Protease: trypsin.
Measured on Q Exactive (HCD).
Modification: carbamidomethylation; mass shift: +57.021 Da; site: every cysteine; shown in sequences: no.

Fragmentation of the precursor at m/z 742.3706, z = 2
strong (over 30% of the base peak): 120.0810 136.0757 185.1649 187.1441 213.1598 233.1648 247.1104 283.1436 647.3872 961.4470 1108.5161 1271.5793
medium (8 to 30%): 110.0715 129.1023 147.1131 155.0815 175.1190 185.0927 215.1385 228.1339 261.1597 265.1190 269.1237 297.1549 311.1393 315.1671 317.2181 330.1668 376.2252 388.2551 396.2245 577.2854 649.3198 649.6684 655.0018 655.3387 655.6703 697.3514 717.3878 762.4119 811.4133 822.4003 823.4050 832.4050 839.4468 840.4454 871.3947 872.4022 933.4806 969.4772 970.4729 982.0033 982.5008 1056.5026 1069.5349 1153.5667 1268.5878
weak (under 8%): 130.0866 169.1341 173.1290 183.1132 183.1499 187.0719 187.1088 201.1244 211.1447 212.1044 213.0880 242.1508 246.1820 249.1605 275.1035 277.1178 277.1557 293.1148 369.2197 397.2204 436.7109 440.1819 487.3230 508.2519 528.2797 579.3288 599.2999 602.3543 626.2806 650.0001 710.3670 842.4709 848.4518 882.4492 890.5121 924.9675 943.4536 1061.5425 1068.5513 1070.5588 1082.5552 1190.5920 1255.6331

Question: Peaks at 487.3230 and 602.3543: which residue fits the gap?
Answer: Observed difference: 115.0313. Matching residue: aspartate (D). Residue mass: 115.0269.

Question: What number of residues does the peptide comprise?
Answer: Number of residues: 13.

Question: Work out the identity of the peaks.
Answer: 120.0810 (Imm-F), 129.1023 (y1-18), 130.0866 (y1-17), 136.0757 (Imm-Y), 147.1131 (y1), 185.1649 (a2), 213.1598 (b2), 242.1508 (int(VAA)), 246.1820 (y2), 317.2181 (y3), 376.2252 (b3), 388.2551 (y4), 440.1819 (int(YFE)), 487.3230 (y5), 602.3543 (y6), 832.4050 (y8), 961.4470 (y9), 1108.5161 (y10), 1271.5793 (y11)

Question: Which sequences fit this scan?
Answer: VIYFEDDDVAAVK (confidence 99%)

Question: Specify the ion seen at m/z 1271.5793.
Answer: The identity of the m/z 1271.5793 peak is y11: the last 11 residues (YFEDDDVAAVK), charge 1+.

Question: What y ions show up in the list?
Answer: y1, y2, y3, y4, y5, y6, y8, y9, y10 and y11.

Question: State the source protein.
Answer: glutamine--fructose-6-phosphate transaminase (isomerizing) (PSYICH_LOCUS6960, A0A9P0CR96), residues 281 to 293.

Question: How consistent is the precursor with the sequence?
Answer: Computed m/z 742.3694, giving +1.6 ppm error.